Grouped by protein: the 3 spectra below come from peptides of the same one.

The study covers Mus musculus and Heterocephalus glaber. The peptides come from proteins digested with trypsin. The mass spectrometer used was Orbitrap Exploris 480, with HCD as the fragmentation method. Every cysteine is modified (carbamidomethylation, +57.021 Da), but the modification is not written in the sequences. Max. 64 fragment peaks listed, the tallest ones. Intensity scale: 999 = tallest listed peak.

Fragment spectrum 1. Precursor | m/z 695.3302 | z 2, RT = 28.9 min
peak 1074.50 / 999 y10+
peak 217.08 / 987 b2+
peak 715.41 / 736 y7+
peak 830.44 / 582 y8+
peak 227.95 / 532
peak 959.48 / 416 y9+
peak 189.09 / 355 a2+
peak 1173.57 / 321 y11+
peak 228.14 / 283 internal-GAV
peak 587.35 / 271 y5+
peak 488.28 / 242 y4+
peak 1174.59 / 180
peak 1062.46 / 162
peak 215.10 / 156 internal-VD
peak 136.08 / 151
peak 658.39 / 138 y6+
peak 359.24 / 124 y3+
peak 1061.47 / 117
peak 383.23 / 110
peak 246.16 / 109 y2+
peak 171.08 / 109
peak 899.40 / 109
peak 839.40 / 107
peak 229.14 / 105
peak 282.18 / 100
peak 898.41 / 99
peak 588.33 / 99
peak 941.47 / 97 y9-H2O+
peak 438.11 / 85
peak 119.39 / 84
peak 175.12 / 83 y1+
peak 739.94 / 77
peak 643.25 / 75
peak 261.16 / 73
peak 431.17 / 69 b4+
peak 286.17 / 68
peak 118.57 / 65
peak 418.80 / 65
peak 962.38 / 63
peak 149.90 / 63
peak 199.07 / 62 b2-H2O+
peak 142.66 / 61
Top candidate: SEVDEN(deam)GAVEIAR
Assignment confidence: confident, 99%

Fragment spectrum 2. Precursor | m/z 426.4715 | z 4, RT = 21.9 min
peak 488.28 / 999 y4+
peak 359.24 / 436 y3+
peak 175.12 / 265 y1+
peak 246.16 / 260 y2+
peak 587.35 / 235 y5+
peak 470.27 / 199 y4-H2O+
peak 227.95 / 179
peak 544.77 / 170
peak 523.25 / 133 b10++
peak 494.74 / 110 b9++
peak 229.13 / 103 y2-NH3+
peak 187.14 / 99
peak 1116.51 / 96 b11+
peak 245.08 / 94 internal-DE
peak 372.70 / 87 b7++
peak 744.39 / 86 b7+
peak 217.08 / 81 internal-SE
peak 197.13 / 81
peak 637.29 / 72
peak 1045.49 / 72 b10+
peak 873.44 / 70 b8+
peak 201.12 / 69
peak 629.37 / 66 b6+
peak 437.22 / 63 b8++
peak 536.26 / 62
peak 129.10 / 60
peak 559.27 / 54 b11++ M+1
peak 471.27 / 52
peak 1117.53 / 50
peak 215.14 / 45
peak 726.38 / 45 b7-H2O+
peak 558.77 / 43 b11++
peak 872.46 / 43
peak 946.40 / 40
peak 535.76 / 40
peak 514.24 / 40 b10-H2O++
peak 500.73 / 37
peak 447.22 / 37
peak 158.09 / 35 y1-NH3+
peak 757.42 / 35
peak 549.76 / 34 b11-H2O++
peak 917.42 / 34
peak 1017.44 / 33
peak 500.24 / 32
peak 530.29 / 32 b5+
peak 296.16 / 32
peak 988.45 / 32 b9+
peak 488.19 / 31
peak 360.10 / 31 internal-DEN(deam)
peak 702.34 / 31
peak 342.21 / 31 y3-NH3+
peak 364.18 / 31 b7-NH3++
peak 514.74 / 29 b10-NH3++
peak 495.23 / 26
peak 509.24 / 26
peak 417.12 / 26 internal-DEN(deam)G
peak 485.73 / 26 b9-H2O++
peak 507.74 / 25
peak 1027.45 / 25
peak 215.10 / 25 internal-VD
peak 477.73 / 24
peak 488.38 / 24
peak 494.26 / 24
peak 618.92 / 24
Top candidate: KGKSEVDEN(deam)GAVEIAR
Assignment confidence: confident, 99%

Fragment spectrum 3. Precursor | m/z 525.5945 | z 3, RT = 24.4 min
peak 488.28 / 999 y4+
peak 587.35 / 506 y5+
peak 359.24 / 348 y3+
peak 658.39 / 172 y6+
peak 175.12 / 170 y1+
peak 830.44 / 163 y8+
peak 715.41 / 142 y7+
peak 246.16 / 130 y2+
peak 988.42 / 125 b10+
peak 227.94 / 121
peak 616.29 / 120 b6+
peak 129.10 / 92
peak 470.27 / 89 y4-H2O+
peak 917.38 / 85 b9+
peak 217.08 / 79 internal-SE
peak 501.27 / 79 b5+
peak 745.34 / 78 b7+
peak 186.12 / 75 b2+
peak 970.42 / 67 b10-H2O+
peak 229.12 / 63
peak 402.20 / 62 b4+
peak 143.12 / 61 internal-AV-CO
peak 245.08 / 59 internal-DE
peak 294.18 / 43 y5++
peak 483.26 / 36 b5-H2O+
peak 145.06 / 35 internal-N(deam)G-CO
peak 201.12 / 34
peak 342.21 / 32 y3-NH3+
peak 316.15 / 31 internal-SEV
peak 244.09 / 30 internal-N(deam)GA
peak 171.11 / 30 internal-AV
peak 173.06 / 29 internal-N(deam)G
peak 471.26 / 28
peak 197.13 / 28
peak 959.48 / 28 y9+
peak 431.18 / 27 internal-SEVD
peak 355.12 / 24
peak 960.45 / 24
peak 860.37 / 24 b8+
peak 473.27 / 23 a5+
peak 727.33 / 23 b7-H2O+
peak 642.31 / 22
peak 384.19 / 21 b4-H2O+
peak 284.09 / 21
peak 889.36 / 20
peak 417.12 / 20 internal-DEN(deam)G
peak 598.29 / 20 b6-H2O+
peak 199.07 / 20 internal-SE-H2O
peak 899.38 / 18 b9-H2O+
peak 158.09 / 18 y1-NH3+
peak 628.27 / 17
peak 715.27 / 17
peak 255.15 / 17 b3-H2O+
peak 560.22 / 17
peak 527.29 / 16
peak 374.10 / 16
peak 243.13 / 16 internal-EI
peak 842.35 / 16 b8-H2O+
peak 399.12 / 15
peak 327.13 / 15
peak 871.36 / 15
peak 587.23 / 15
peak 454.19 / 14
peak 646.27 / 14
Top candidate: GKSEVDEN(deam)GAVEIAR
Assignment confidence: confident, 98%

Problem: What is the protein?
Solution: cAMP-dependent protein kinase type II-beta regulatory subunit (PRKAR2B, G5C2D5, Heterocephalus glaber).

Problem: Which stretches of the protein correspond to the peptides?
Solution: KGKSEVDENGAVEIAR (327-342), GKSEVDENGAVEIAR (328-342), SEVDENGAVEIAR (330-342).

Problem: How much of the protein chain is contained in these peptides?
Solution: Coverage 4% (16/417 residues).